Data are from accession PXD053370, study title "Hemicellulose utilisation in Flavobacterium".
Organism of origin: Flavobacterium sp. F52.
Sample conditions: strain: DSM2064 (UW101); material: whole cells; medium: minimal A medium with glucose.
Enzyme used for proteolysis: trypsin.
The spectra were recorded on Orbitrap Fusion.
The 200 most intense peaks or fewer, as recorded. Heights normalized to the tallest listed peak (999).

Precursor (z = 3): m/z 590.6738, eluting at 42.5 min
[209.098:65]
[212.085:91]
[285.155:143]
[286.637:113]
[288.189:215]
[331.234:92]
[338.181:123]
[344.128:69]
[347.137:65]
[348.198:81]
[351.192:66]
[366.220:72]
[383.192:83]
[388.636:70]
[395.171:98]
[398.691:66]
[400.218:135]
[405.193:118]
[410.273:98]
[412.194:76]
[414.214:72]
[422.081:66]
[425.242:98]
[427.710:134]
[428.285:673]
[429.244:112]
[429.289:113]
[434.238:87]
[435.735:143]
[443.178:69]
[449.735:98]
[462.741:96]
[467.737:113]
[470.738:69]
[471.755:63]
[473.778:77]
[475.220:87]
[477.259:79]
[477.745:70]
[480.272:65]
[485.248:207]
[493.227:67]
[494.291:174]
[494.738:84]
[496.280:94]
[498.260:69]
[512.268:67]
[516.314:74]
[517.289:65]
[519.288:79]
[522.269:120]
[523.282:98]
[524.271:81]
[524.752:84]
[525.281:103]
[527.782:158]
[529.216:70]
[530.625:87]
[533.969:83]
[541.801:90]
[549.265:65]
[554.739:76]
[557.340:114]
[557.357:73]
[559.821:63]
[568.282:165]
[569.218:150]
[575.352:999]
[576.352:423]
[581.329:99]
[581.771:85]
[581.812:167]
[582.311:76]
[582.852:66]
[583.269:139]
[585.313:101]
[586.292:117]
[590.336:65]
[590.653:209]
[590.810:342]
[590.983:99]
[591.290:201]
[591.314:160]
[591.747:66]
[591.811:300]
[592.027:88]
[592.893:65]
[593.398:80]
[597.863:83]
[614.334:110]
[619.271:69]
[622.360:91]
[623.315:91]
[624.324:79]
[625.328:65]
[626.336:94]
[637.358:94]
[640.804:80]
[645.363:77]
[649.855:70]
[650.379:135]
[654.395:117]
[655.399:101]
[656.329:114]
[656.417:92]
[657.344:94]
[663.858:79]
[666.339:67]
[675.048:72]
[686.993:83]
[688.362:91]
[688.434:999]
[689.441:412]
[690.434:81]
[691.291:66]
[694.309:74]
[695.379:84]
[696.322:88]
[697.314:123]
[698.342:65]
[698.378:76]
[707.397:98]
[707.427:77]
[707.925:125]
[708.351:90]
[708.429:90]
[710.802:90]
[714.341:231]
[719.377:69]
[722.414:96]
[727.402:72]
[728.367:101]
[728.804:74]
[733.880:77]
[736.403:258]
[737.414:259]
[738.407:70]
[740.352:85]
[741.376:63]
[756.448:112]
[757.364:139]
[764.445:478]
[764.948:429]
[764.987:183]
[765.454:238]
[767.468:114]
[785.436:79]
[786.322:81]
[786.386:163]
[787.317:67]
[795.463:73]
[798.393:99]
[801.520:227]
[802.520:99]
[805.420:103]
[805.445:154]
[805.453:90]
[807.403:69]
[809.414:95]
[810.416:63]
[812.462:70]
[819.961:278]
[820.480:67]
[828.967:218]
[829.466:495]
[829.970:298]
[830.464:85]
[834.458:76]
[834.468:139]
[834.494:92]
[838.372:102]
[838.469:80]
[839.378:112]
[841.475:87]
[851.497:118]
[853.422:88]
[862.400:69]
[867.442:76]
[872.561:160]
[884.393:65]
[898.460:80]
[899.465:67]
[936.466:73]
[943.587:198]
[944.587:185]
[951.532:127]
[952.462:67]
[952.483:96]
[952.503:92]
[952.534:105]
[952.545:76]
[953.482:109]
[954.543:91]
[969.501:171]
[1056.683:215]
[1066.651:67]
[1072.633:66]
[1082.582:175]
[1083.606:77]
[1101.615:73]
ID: IENNDKLAALLFPALK [99%]
Formula: C82H136N20O23
Monoisotopic mass: 1769.0087 Da
Bond coverage: 13 of 15
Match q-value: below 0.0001
Measured neutral mass: 1769.000 Da
Assignments:
  575.352 y5
  688.434 y6
  428.285 y4
  764.445 y14^2
  764.948 y14^2 M+1
  576.352 y5 M+1
  689.441 y6 M+1
  819.961 y15-H2O^2
  765.454 y14^2 M+2
  714.341 b6
  801.520 y7
  828.967 y15^2
  1056.683 y10
  485.248 b9^2
  943.587 y9
  944.587 y9 M+1
  1082.582 b10
  969.501 b9
  872.561 y8
  569.218 b5-NH3
  707.925 y13^2 M+1
  697.314 b6-NH3
  429.289 y4 M+1
  802.520 y7 M+1
  410.273 y4-H2O
  449.735 b8^2
  952.483 b9-NH3
  809.414 b7-H2O
  331.234 y3
  541.801 b10^2
  708.429 y13^2 M+2
  696.322 b6-H2O
  593.398 y11^2 M+1
  898.460 b8
  707.427 y13^2
  414.214 b7^2
  812.462 b15^2
  899.465 b8 M+1
  592.893 y11^2
  810.416 b7-H2O M+1